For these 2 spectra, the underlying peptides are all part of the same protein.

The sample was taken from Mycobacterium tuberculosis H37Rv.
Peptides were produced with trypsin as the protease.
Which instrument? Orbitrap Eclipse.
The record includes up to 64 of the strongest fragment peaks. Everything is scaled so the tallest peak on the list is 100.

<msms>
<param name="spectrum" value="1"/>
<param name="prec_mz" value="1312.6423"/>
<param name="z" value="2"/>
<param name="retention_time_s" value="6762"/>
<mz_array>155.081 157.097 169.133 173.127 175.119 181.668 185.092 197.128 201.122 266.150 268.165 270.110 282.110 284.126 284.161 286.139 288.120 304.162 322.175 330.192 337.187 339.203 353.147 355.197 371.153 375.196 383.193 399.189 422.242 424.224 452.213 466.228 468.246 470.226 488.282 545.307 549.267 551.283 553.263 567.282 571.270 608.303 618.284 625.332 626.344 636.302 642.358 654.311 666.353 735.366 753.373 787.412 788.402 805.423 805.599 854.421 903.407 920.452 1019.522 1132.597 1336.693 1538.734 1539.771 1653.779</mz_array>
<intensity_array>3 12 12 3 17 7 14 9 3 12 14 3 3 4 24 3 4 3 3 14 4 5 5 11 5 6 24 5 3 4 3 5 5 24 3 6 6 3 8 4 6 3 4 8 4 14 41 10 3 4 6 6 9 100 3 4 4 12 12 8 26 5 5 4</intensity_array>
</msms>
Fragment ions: 175.119 = y1 +R | 304.162 = y2 +E | 375.196 = y3 +A | 488.282 = y4 +L | 545.307 = y5 +G | 642.358 = y6 +P | 805.423 = y7 +Y | 920.452 = y8 +D | 1019.522 = y9 +V | 1132.597 = y10 +I | 1336.693 = y12 +GF | 1538.734 = y14 +SD | 1653.779 = y15 +D | 185.092 = b2 +SP | 284.161 = b3 +V | 355.197 = b4 +A | 470.226 = b5 +D | 571.270 = b6 +T | 625.332 = y6-NH3 | 787.412 = y7-H2O | 788.402 = y7-NH3 | 903.407 = y8-NH3 | 266.150 = b3-H2O | 337.187 = b4-H2O | 452.213 = b5-H2O | 553.263 = b6-H2O | 654.311 = b7-H2O | 753.373 = b8-H2O | 854.421 = b9-H2O | 157.097 = a2 | 155.081 = internal PG | 169.133 = internal PV-CO | 173.127 = internal TV-CO | 197.128 = internal PV | 201.122 = internal TV | 268.165 = internal PVA | 270.110 = internal ADT-H2O | 286.139 = internal VAD | 288.120 = internal ADT | 339.203 = internal PGLA | 383.193 = internal PVAD | 468.246 = internal PGLAE
Candidate peptides:
  SPVADTTVTVDSDGFIVDYPGLAER 99%

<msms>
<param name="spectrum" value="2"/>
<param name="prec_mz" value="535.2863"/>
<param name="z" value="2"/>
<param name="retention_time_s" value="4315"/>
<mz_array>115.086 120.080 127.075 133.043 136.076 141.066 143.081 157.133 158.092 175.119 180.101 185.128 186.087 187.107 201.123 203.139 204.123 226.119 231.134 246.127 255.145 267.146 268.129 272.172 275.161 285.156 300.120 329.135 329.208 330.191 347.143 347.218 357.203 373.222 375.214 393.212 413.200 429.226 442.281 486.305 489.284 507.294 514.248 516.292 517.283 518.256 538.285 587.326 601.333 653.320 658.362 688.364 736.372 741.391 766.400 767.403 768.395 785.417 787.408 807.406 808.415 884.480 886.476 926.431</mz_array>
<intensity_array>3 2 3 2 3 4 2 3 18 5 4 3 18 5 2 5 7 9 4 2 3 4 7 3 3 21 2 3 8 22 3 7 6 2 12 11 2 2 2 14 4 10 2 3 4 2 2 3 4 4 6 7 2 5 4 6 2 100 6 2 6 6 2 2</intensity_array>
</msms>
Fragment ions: 175.119 = y1 +R | 272.172 = y2 +P | 373.222 = y3 +T | 486.305 = y4 +L | 601.333 = y5 +D | 688.364 = y6 +S | 785.417 = y7 +P | 393.212 = y7^2+ | 884.480 = y8 +V | 186.087 = b2 +NA | 285.156 = b3 +V | 255.145 = y2-NH3 | 767.403 = y7-H2O | 768.395 = y7-NH3 | 267.146 = b3-H2O | 268.129 = b3-NH3 | 158.092 = a2 | 300.120 = internal PSD
Candidate peptides:
  NAVPSDLTPR 99%
Likely also present: AAC(cam)LDYVEK/2 at m/z 534.76, with 143.081 = b2 | 538.285 = y4 | 653.320 = y5 | 766.400 = y6 | 926.431 = y7

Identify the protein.
Conserved protein (Rv3755c, O86358).

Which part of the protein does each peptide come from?
NAVPSDLTPR (2-11), SPVADTTVTVDSDGFIVDYPGLAER (174-198).

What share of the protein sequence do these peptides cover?
Coverage = 35/199 residues = 18%.